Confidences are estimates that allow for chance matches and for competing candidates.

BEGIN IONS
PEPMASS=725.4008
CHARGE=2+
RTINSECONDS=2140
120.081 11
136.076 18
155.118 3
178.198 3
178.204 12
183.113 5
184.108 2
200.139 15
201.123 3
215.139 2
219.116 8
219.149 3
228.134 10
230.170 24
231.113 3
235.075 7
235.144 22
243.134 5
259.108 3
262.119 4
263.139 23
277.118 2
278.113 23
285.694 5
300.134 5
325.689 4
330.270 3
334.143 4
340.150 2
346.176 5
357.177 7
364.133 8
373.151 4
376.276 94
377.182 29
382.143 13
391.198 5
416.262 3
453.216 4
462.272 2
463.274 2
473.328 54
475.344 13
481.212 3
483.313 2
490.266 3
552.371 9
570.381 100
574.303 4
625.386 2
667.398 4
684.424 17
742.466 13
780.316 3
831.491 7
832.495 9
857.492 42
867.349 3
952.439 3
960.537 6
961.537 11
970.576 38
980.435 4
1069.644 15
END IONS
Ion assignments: 376.276: y1 +K[TMT6plex], 473.328: y2 +P, 570.381: y3 +P, 684.424: y4 +N, 831.491: y5 +F, 960.537: y6 +E, 263.139: b2 +VY, 377.182: b3 +N, 490.266: b4 +I, 552.371: y3-H2O, 667.398: y4-NH3, 235.144: a2, 462.272: a4, 200.139: int. NI-CO, 215.139: int. IE-CO, 228.134: int. NI, 243.134: int. IE, 259.108: int. EF-H2O, 262.119: int. FN, 277.118: int. EF, 278.113: int. YN, 357.177: int. NIE, 391.198: int. YNI, 120.081: immonium F, 136.076: immonium Y, 230.170: intact tag
Sequences that fit:
1. VYNIEFNPPK[TMT6plex] 99%
Chemical formula: C66[13C]4H105N14[15N]O18
Monoisotopic mass: 1448.7867 Da
Explained intensity: 65%
Bond coverage: 8 of 9
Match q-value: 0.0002
Protein match: GTP:AMP phosphotransferase AK3, mitochondrial (Ak3, Q9WTP7)
Location: 137-146
Stretches of unproven order: V1-Y2

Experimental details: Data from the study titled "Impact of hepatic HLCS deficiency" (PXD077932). Sample organism: Mus musculus. Experimental condition: run type: fraction series; material: liver; genotype: Hlcs floxed; time: 24 h fasted; tmt mix: eGFP-injected control and iCre-injected Hlcs liver knockout; fraction: 1. Enzymatic digestion was performed using trypsin. The instrument was Orbitrap Fusion Lumos, and the fragmentation method was HCD.